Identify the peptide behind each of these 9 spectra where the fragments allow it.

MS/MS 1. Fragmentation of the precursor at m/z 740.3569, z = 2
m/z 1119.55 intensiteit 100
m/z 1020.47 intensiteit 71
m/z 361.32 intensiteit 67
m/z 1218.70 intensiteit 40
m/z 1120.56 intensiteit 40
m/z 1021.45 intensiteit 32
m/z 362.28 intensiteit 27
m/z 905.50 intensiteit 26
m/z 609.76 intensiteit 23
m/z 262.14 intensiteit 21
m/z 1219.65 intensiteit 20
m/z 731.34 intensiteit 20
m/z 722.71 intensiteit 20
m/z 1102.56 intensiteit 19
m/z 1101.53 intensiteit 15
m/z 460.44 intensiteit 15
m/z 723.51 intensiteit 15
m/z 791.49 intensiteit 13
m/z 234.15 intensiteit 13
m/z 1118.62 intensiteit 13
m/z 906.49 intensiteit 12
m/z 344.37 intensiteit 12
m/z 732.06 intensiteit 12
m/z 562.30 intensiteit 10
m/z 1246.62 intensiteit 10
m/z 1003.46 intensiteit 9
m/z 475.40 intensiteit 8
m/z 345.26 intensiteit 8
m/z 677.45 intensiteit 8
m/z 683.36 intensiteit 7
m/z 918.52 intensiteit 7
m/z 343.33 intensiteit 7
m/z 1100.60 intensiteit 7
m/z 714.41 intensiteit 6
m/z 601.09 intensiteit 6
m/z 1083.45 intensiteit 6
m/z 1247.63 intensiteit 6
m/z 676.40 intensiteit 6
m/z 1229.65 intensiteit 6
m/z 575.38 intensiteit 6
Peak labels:
362.28 → y3
475.40 → y4
562.30 → y5
677.45 → y6
791.49 → y7
905.50 → y8
1020.47 → y9
1119.55 → y10
1218.70 → y11
609.76 → y11++
683.36 → y12++
262.14 → b2
361.32 → b3
460.44 → b4
575.38 → b5
918.52 → b8
1118.62 → b10
1246.62 → b11
1003.46 → y9-NH3
1102.56 → y10-NH3
601.09 → y11-H2O++
343.33 → b3-H2O
1100.60 → b10-H2O
1229.65 → b11-NH3
234.15 → a2 or y2
344.37 → b3-NH3 or y3-H2O
1101.53 → b10-NH3 or y10-H2O
731.34 → precursor-H2O++
906.49 → y8 isotope
1021.45 → y9 isotope
1120.56 → y10 isotope
1219.65 → y11 isotope
1247.63 → b11 isotope
Proposed peptide: NFVVDNNN(+0.98)SIQSK
ID confidence: 0.55
Lower-ranked matches: NFVVDNN(+0.98)NSIQSK - 0.40
Localization is not certain.
Measured neutral mass: 1478.699 Da

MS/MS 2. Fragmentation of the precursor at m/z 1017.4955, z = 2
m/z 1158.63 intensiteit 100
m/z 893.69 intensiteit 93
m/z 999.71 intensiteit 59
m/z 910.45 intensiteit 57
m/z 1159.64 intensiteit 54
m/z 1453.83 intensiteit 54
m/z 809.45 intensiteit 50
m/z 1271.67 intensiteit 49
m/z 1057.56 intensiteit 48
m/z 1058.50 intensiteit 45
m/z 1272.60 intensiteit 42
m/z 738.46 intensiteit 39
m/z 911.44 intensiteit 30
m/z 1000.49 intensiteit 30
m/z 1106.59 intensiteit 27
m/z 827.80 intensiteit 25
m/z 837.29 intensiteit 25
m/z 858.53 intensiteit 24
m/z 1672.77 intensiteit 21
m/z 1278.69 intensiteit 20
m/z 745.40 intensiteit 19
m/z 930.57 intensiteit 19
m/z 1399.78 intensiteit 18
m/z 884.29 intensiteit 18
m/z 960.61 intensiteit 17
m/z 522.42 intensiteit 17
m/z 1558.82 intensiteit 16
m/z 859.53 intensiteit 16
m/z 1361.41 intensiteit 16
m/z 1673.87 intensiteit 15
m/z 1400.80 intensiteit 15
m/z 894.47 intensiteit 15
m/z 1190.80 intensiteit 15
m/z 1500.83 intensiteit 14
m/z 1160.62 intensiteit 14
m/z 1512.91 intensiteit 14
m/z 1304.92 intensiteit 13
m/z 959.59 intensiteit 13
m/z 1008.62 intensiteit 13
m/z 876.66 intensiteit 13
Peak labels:
522.42 → y4
738.46 → y6
809.45 → y7
910.45 → y8
1057.56 → y9
1158.63 → y10
1271.67 → y11
1399.78 → y12
1500.83 → y13
1672.77 → y15
837.29 → y15++
893.69 → y16++
876.66 → b8
1512.91 → b14
745.40 → b7-H2O
858.53 → b8-H2O
959.59 → b9-H2O
960.61 → b9-NH3
1106.59 → b10-H2O
1278.69 → b12-H2O
1008.62 → precursor-H2O++
911.44 → y8 isotope
1159.64 → y10 isotope
1272.60 → y11 isotope
1400.80 → y12 isotope
1673.87 → y15 isotope
Proposed peptide: FTLN(+0.98)GTQLTFTATDFEAR
ID confidence: 0.80
Lower-ranked matches: FTLNGTQ(+0.98)LTFTATDFEAR - 0.05
Localization is not certain.
Measured neutral mass: 2032.976 Da

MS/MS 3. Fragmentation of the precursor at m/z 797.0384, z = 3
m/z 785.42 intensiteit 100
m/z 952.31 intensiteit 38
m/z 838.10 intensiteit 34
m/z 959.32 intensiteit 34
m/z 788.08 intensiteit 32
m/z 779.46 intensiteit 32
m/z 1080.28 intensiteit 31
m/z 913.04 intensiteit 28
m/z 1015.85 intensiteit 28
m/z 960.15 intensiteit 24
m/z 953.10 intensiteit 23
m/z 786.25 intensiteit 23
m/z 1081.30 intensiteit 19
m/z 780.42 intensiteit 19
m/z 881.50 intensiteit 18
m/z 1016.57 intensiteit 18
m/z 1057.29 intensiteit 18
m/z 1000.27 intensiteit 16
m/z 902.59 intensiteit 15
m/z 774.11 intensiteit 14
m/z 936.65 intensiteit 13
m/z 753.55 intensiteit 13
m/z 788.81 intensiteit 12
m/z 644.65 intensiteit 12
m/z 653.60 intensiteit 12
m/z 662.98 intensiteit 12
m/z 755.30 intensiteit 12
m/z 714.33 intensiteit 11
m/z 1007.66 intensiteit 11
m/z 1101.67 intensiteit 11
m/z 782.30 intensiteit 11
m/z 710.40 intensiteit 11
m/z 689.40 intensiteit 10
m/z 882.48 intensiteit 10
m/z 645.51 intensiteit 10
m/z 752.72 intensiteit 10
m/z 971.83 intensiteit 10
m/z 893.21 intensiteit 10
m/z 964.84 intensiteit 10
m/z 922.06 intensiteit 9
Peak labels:
881.50 → y8
952.31 → y9
913.04 → y17++
662.98 → b12++
936.65 → b17++
882.48 → y8 isotope
Proposed peptide: QDLAHN(+0.98)DDTVTIIATDM(+15.99)AGNTR
ID confidence: 0.40
Lower-ranked matches: Q(+0.98)DLAHNDDTVTIIATDM(+15.99)AGNTR - 0.30
Localization is not certain.
Measured neutral mass: 2388.093 Da

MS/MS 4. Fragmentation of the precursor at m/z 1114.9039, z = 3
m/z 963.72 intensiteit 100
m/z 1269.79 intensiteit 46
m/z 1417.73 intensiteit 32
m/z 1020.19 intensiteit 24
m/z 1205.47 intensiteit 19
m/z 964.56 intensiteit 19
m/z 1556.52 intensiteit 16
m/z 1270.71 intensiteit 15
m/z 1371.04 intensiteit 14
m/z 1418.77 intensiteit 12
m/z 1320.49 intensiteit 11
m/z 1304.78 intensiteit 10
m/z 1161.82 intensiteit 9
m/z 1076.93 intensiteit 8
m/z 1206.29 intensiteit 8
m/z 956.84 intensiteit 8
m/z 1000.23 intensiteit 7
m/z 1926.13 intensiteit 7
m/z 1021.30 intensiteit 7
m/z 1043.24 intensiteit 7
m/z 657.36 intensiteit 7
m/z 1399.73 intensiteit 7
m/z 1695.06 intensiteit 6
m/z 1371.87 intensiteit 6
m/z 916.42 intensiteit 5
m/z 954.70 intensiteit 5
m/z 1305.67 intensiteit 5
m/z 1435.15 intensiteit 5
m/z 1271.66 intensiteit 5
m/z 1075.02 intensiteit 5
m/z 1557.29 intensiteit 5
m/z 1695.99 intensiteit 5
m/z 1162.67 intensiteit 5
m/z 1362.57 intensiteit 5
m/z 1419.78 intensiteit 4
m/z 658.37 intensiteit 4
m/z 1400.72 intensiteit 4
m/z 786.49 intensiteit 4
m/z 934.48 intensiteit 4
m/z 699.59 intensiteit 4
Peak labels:
956.84 → y10
1269.79 → y13
699.59 → y14++
1926.13 → y20
963.72 → y20++
1020.19 → y21++
1076.93 → y22++
1161.82 → y24++
1205.47 → y25++
1320.49 → y27++
1371.04 → y28++
1435.15 → y29++
1000.23 → y30+++
1043.24 → y31+++
934.48 → b8
1304.78 → b12
1417.73 → b13
1556.52 → b31++
954.70 → y20-H2O++
916.42 → b8-H2O
1399.73 → b13-H2O
1270.71 → y13 isotope
1305.67 → b12 isotope
1418.77 → b13 isotope
Proposed peptide: SEEEKTTESGLIIPGSASEKPSEGIIVAVGN(+0.98)GR
ID confidence: 0.85
Precursor mass error: +1.8 ppm; Matched intensity: 80%; Measured neutral mass: 3341.690 Da; Residues whose order the peaks leave open: S1-E2, T7-E8, G10-L11, P14-E19, P21-E23, G24-N31, G32-R33

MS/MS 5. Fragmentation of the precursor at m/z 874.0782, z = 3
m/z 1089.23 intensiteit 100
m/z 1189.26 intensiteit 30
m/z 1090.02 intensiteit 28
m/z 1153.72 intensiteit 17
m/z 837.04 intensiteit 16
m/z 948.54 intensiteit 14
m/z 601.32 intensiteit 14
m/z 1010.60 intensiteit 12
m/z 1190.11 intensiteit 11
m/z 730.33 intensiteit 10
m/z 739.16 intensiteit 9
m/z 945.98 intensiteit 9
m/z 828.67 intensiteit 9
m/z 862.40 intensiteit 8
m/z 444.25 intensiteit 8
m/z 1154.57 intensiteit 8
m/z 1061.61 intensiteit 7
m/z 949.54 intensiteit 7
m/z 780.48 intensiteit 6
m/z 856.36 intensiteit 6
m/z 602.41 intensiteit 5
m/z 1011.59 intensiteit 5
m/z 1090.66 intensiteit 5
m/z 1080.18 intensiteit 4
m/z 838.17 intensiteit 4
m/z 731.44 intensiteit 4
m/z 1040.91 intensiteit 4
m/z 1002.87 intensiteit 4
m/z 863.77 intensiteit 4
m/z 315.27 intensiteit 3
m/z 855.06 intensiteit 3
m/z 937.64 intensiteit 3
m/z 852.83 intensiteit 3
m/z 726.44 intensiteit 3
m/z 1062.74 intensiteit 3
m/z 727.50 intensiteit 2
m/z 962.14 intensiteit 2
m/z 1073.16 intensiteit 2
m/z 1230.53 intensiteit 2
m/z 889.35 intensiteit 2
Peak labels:
601.32 → y5
730.33 → y6
948.54 → y8
1061.61 → y9
1089.23 → y19++
1153.72 → y20++
1189.26 → y21++
315.27 → b3
444.25 → b4
1230.53 → b11
780.48 → b14++
837.04 → b15++
945.98 → b17++
1010.60 → b18++
1080.18 → y19-H2O++
602.41 → y5 isotope
731.44 → y6 isotope
949.54 → y8 isotope
1062.74 → y9 isotope
Proposed peptide: NEAEPSAEMRN(+0.98)SELLAFEPESIR
ID confidence: 0.80
Measured neutral mass: 2619.213 Da

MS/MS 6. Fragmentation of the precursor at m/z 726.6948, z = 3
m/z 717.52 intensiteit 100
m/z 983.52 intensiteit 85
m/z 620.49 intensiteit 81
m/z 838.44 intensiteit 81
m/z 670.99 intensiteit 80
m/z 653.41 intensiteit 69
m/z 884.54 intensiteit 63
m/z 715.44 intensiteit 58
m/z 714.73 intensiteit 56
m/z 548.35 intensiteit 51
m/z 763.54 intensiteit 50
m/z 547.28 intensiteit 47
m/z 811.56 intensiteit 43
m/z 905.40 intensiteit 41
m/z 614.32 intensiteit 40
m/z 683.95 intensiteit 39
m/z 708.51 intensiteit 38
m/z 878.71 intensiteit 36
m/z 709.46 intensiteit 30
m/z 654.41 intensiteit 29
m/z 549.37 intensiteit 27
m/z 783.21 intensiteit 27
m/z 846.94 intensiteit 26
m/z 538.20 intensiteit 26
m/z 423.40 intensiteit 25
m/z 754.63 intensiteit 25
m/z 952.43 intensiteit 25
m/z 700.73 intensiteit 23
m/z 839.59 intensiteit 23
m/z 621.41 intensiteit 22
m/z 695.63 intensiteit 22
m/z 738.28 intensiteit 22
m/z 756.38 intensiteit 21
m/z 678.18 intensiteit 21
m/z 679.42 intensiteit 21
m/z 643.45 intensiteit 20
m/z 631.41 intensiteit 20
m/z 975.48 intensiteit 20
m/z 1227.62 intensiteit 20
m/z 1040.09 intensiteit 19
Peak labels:
423.40 → y3
538.20 → y4
653.41 → y5
838.44 → y7
983.52 → y18++
1040.09 → y19++
643.45 → b7
1227.62 → b12
614.32 → b12++
670.99 → b13++
763.54 → b15++
878.71 → b17++
952.43 → b18++
695.63 → y12-H2O++
754.63 → b15-H2O++ or b8-NH3
654.41 → y5 isotope
839.59 → y7 isotope
Proposed peptide: VIGNSGDKVDIELNAN(+0.98)DFTR
ID confidence: 0.95
Lower-ranked matches: VIGNSGDKVDIELN(+0.98)ANDFTR - 0.05
Localization is not certain.
Precursor mass error: +1.2 ppm; Matched intensity: 43%; Measured neutral mass: 2177.063 Da; Residues whose order the peaks leave open: G3-D7, K8-E12, N14-A15, T19-R20

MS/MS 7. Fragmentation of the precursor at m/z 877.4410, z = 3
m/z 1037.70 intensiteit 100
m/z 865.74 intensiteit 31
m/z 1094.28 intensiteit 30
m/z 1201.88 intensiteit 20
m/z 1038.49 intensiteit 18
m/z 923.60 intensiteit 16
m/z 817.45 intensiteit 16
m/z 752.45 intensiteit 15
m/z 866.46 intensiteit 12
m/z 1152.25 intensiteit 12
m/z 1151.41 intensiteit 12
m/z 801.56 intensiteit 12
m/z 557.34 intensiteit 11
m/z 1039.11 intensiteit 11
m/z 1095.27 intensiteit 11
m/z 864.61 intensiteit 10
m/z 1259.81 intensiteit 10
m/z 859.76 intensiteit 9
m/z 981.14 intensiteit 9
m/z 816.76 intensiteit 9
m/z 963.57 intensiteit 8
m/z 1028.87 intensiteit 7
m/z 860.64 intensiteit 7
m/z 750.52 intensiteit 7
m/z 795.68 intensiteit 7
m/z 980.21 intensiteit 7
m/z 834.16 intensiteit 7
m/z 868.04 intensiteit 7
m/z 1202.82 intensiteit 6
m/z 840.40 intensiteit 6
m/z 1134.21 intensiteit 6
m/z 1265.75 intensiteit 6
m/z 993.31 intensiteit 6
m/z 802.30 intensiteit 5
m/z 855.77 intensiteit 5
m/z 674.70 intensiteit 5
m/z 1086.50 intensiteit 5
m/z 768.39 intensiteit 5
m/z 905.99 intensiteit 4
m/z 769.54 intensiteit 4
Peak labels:
864.61 → y9
963.57 → y10
817.45 → y16++
923.60 → y18++
1037.70 → y20++
1094.28 → y21++
1151.41 → y22++
1201.88 → y23++
801.56 → y23+++
557.34 → b5
768.39 → b7-NH3
866.46 → b8-H2O
Proposed peptide: IDTNLNNVIETHN(+0.98)STVANAFGLSGK
ID confidence: 0.35
Lower-ranked matches: IDTNLN(+0.98)NVIETHNSTVANAFGLSGK - 0.15; IDTNLNNVIETHNSTVAN(+0.98)AFGLSGK - 0.15; IDTNLNN(+0.98)VIETHNSTVANAFGLSGK - 0.10
Localization is not certain.
Measured neutral mass: 2629.301 Da

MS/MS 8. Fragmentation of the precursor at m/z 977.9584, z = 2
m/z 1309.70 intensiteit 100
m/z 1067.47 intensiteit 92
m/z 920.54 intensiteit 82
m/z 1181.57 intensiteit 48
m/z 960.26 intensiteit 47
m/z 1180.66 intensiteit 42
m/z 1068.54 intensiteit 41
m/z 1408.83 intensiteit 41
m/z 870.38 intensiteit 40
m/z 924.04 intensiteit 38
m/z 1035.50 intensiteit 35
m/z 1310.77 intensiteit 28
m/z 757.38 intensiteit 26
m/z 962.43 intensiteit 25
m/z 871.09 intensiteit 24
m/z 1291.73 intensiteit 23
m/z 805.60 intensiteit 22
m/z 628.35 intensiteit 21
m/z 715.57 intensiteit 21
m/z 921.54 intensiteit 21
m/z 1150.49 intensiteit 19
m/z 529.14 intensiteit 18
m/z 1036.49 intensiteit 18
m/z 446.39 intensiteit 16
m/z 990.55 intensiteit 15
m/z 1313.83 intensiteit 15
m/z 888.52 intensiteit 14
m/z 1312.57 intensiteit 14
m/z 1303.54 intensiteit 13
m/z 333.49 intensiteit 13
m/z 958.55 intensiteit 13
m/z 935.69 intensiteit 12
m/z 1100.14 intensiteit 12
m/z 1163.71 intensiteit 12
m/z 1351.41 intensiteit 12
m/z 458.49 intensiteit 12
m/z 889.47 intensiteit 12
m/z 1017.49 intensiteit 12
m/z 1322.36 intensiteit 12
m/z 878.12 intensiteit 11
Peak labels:
333.49 → y3
446.39 → y4
805.60 → y8
920.54 → y9
1067.47 → y10
1180.66 → y11
1309.70 → y12
1408.83 → y13
878.12 → y17++
888.52 → b9
1035.50 → b10
1150.49 → b11
1163.71 → y11-NH3
1291.73 → y12-H2O
529.14 → b6-H2O
628.35 → b7-H2O
757.38 → b8-H2O
870.38 → b9-H2O
1017.49 → b10-H2O
1303.54 → b13-H2O
921.54 → y9 isotope
1036.49 → b10 isotope
1068.54 → y10 isotope
1310.77 → y12 isotope
Proposed peptide: AEAGSMVELFN(+0.98)GNTSLGEK
ID confidence: 0.98
Precursor mass error: +1.7 ppm; Matched intensity: 70%; Measured neutral mass: 1953.902 Da; Residues whose order the peaks leave open: A1-E2, A3-M6, G12-S15, G17-K19

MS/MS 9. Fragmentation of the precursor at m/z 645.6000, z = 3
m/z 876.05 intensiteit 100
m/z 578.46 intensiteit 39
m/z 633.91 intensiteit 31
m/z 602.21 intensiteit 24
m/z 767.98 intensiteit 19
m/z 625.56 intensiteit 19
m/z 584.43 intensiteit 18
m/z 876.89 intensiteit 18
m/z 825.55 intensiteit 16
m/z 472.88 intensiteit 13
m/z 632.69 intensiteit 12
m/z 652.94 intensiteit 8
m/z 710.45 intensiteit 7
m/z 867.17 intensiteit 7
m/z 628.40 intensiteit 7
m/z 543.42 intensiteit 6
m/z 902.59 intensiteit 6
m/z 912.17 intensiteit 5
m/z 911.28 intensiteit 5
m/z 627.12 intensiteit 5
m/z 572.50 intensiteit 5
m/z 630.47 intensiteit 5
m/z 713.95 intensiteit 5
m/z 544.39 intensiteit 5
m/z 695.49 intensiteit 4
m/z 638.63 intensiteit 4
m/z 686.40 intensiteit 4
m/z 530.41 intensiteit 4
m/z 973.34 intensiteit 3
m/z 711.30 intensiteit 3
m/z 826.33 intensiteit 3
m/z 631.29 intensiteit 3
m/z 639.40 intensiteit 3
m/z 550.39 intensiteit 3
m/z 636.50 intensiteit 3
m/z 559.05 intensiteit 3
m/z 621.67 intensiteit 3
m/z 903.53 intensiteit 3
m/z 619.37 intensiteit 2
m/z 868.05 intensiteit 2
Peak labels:
578.46 → y5
472.88 → y8++
530.41 → y9++
602.21 → y11++
652.94 → y12++
710.45 → y13++
767.98 → y14++
825.55 → y15++
876.05 → y16++
584.43 → y16+++
Proposed peptide: LATDDDTGSN(+0.98)NHDNETSK
ID confidence: 0.50
Lower-ranked matches: LATDDDTGSNN(+0.98)HDNETSK - 0.20; LATDDDTGSNNHDN(+0.98)ETSK - 0.15
Localization is not certain.
Measured neutral mass: 1933.778 Da

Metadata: The study's record names Bathymodiolus thermophilus and Bathymodiolus azoricus. The sample: material: gill tissue. The protease used was trypsin. Fragments were measured at unit resolution, so match them within 0.5 m/z.